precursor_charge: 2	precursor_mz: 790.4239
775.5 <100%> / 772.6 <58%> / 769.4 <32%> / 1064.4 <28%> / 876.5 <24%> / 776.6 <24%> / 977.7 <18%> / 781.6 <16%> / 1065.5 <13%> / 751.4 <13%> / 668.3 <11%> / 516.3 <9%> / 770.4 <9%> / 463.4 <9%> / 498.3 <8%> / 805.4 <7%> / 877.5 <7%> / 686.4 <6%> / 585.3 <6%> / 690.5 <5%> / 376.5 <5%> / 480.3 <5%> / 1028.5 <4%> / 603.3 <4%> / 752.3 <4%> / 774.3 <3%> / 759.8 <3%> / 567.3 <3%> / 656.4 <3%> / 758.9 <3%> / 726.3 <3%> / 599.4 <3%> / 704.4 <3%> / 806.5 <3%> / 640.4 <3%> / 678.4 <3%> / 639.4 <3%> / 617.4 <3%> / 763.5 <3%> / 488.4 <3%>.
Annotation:
463.4 y2
678.4 y4
775.5 y5
876.5 y6
977.7 y7
1064.4 y8
690.5 y11^2
516.3 b5
603.3 b6
704.4 b7
805.4 b8
498.3 b5-H2O
585.3 b6-H2O
686.4 b7-H2O
488.4 a5
781.6 p-H2O^2
776.6 y5 iso1
806.5 b8 iso1
877.5 y6 iso1
1065.5 y8 iso1
Putative peptide: AETTLSTTPSQSK[TMT6plex] [99%]
PTMs: a TMT 6/10/11-plex tag on K13
Molecular formula: C63[13C]4H115N16[15N]O26
Explained intensity: 63%
Backbone bonds with an ion: 7 of 12
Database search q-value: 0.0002
From protein: CXADR-like membrane protein (Clmp, Q8R373)
Position in protein: 356-368
Protein's organism: Mus musculus
Precursor neutral mass: 1578.833 Da
Order not shown by the fragments: A1-E2, T3-L5, S10-Q11, S12-K13

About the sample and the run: The origin of the sample is Mus musculus. Experimental condition: strain: C2C12; material: myoblast cells; treatment: APEX-galectin-1 proximity labeling; extract: streptavidin enrichment of biotinylated proteins. The peptides result from digestion with trypsin. Instrument: Orbitrap Fusion, CID. MS2 resolution: low (0.5 m/z tolerance).